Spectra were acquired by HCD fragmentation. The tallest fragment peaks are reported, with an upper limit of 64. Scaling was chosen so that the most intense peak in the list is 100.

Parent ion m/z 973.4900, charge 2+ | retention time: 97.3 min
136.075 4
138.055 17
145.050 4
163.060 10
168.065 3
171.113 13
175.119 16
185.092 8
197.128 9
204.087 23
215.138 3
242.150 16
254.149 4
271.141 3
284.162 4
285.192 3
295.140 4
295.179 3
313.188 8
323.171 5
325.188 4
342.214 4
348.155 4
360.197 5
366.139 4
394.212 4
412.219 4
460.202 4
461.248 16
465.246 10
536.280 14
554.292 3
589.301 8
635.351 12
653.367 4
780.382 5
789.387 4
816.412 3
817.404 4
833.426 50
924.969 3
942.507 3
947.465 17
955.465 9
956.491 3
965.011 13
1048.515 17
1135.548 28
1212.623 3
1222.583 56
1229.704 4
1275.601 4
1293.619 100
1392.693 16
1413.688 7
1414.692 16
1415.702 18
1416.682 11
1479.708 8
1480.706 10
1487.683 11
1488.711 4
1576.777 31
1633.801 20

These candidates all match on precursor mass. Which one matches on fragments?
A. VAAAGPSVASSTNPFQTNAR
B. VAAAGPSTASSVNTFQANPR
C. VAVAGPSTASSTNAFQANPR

A. In terms of matched b and y ions, the counts are 20 for A, 12 for B and 2 for C.

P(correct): 0.99
Peaks accounted for:
  1293.62 y(12)
  1222.58 y(11)
  833.43 y(7)
  1576.78 y(15)
  1135.55 y(10)
  1633.80 y(16)
  947.47 y(8)
  1048.52 y(9)
  175.12 y(1)
  242.15 b(3)
  461.25 y(4)
  1392.69 y(13)
  536.28 b(7)-H2O
  171.11 b(2)
  635.35 b(8)-H2O
  1480.71 y(14) iso1
  185.09 PS internal
  589.30 y(5)
  313.19 b(4)
  1479.71 y(14)
  780.38 y(15)-NH3^2
  360.20 y(3)
  817.40 y(16)^2
  284.16 PSV internal
  1275.60 y(12)-H2O
  653.37 b(8)
  285.19 a(4)
  271.14 AAAG internal
  816.41 y(7)-NH3
  295.18 b(4)-H2O
  554.29 b(7)